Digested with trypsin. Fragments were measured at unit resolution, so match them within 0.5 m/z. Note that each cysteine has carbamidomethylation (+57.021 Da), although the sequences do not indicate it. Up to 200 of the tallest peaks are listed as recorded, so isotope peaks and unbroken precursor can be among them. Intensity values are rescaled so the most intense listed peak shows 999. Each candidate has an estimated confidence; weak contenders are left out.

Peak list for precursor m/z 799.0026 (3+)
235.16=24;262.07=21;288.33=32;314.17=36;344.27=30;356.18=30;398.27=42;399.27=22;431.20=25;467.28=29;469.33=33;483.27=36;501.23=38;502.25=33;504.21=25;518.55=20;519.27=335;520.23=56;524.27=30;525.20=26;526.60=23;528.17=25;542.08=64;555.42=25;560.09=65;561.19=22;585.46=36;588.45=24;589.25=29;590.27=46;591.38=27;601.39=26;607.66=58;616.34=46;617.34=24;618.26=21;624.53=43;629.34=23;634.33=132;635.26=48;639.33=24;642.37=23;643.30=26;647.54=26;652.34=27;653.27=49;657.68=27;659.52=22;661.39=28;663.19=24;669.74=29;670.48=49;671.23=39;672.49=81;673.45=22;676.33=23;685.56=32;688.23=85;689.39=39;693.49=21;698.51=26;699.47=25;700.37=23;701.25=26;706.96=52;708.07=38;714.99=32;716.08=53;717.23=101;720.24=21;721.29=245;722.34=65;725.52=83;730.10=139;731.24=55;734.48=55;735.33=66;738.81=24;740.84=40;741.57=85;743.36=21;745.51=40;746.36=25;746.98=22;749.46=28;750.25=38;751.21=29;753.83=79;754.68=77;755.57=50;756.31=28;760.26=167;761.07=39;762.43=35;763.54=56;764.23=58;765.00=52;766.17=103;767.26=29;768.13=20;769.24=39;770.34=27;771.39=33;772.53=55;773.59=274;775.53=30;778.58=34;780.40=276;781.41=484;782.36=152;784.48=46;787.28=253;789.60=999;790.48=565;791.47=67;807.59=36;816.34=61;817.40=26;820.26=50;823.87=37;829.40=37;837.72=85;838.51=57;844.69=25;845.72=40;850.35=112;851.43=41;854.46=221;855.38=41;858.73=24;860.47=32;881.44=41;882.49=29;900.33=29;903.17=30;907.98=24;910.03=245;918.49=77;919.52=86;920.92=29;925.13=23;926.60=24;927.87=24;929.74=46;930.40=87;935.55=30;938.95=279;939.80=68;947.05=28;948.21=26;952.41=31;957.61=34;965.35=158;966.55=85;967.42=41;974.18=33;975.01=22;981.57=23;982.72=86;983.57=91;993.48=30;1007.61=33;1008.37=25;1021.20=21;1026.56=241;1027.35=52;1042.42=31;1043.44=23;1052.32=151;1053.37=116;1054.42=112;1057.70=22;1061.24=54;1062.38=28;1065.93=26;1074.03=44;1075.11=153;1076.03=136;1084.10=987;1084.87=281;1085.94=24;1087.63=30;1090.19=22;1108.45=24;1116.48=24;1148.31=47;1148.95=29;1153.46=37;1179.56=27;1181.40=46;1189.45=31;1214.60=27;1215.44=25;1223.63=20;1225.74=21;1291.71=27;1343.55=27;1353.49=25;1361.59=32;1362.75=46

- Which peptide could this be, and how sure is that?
  VEDSEQKPEGDESDESDPSSTK
Conf.: near certain

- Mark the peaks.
  519.27 [y(5)], 634.33 [y(6)], 721.29 [y(7)], 850.35 [y(8)], 965.35 [y(9)], 1052.32 [y(10)], 1353.49 [y(13)], 741.57 [y(14)^2+], 854.46 [y(16)^2+], 982.72 [y(18)^2+], 1026.56 [y(19)^2+], 1084.10 [y(20)^2+], 766.17 [y(21)^3+], 431.20 [b(4)], 688.23 [b(6)], 816.34 [b(7)], 1042.42 [b(9)], 1343.55 [b(12)], 672.49 [b(12)^2+], 773.59 [b(14)^2+], 837.72 [b(15)^2+], 938.95 [b(17)^2+], 781.41 [y(15)-18^2+], 520.23 [y(5) 13C], 635.26 [y(6) 13C], 689.39 [b(6) 13C], 722.34 [y(7) 13C], 817.40 [b(7) 13C], 851.43 [y(8) 13C], 966.55 [y(9) 13C], 1043.44 [b(9) 13C], 1053.37 [y(10) 13C]

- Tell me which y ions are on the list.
  y5, y6, y7, y8, y9, y10, y13, y14, y16, y18, y19, y20 and y21.